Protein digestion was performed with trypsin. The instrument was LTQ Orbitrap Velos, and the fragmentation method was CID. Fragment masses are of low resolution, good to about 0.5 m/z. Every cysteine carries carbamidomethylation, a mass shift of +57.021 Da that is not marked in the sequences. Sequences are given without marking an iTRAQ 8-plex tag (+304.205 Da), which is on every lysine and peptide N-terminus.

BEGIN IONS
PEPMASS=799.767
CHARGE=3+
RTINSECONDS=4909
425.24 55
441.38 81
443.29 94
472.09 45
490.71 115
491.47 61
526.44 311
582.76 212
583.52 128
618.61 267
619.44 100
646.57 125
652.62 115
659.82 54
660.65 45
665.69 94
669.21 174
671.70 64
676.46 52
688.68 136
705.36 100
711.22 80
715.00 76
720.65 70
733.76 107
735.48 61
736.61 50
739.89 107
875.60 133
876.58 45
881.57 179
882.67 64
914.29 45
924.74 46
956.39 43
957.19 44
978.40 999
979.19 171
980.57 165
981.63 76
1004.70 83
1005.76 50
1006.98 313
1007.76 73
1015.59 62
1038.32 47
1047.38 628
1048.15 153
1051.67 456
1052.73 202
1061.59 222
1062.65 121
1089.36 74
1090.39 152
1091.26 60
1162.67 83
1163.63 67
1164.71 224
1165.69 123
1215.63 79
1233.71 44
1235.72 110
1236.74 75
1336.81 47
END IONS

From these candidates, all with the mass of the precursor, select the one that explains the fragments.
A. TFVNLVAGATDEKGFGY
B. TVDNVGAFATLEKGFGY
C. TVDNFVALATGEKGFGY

C. b and y ions matched: 7 for A, 5 for B and 14 for C.

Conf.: 99%
Fragment assignments:
y4-18 425.24
b5^2+ 441.38
y4 443.29
b7^2+ 526.44
b8^2+ 582.76
b9^2+ 618.61
b10^2+ 669.21
y5 875.60
y5 M+1 876.58
b5 881.57
b5 M+1 882.67
b13^2+ 978.40
b6 980.57
b6 M+1 981.63
y6 1004.70
y6 M+1 1005.76
b14^2+ 1006.98
b7 1051.67
b7 M+1 1052.73
y7 1061.59
y7 M+1 1062.65
y8 1162.67
y8 M+1 1163.63
b8 1164.71
b8 M+1 1165.69
y9-18 1215.63
y9 1233.71
b9 1235.72
b9 M+1 1236.74
b10 1336.81